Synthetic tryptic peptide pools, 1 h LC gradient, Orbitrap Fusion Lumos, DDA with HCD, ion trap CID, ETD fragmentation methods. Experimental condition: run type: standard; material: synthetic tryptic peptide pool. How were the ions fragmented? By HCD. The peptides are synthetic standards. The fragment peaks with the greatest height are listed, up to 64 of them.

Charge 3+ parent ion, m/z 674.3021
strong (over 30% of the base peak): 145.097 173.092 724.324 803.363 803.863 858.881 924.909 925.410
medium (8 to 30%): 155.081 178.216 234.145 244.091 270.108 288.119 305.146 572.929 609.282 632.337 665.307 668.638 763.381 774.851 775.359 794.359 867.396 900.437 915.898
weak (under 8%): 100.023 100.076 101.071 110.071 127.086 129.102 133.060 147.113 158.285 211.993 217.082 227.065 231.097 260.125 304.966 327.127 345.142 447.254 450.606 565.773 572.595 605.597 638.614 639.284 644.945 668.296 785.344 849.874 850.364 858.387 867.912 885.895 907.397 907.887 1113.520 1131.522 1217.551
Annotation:
803.863 → y15^2+ isotope
803.363 → y15^2+
925.410 → y17^2+ isotope
924.909 → y17^2+
173.092 → b2
145.097 → a2
724.324 → y13^2+
858.881 → y16-17^2+
775.359 → y14^2+ isotope
244.091 → int DQ
794.359 → y15-18^2+
774.851 → y14^2+
234.145 → y2
270.108 → b3-18
867.396 → y16^2+
609.282 → y11^2+
632.337 → y6
900.437 → y8
763.381 → y7
915.898 → y17-18^2+
155.081 → b2-18
288.119 → b3
147.113 → y1
858.387 → y16-18^2+
867.912 → y16^2+ isotope
217.082 → int TD
668.296 → prec-18^3+
1217.551 → y11
565.773 → y10^2+
101.071 → immonium Q
345.142 → int TDQ
129.102 → y1-18
327.127 → int TDQ-18
447.254 → y4
260.125 → a3
231.097 → int TE
110.071 → immonium H
Plausible peptides:
* ATDQGTTESTEHMGQNVSK	high, 99%
PTMs: none | Elemental formula: C79H129N25O35S | Intensity explained: 81% | Bond coverage: 13 of 18 | Order not fixed by the main ion series: A1-T2, T7-E8, T10-E11, G14-Q15, N16-V17